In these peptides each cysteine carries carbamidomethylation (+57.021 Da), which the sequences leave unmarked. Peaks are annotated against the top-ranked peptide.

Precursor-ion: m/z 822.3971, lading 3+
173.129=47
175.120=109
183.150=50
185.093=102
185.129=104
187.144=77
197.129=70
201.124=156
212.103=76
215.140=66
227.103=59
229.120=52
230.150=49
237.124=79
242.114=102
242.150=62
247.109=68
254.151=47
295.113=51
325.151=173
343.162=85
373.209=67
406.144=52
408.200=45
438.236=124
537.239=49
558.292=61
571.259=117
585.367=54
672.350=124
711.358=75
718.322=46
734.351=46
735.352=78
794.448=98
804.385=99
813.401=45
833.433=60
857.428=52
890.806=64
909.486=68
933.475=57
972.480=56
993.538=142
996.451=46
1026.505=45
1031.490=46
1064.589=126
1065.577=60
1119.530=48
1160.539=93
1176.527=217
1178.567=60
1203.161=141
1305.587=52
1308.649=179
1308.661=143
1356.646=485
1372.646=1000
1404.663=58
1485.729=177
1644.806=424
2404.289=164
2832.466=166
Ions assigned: [(175.120, "y1"), (185.129, "b2"), (254.151, "int(PVG)"), (571.259, "b5-H2O"), (718.322, "b6-H2O"), (972.480, "b17(2+)"), (1176.527, "y10"), (1308.649, "y12-CH4SO"), (1372.646, "y12"), (1485.729, "y13")]
Proposed peptide: LAM[Oxidation]QEFMILPVGAQNFHEAM[Oxidation]R
Estimated confidence: 85%
PTMs: oxidation on M3 and oxidation on M20 | Chemical formula: C108H169N29O31S3 | Calculated mass: 2464.1701 Da | Bond coverage: 6 of 20 | Protein's organism: Danio rerio | Measured neutral mass: 2464.169 Da

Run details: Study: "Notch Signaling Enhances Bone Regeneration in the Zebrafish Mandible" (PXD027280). Sample origin: Danio rerio. The study asks how Notch signaling affects bone regeneration after mandibular injury in zebrafish, using pharmacological Notch inhibition and conditional transgenic Notch stimulation. Proteomics of the regenerating mandible tissue was used to examine how Notch shapes the metabolic landscape of the callus. Sample conditions: material: regenerating mandible tissue. Cleavage enzyme: trypsin. For these measurements the instrument was Q Exactive HF. Processing: isotope clusters collapsed and converted to charge 1; other peaks left as measured.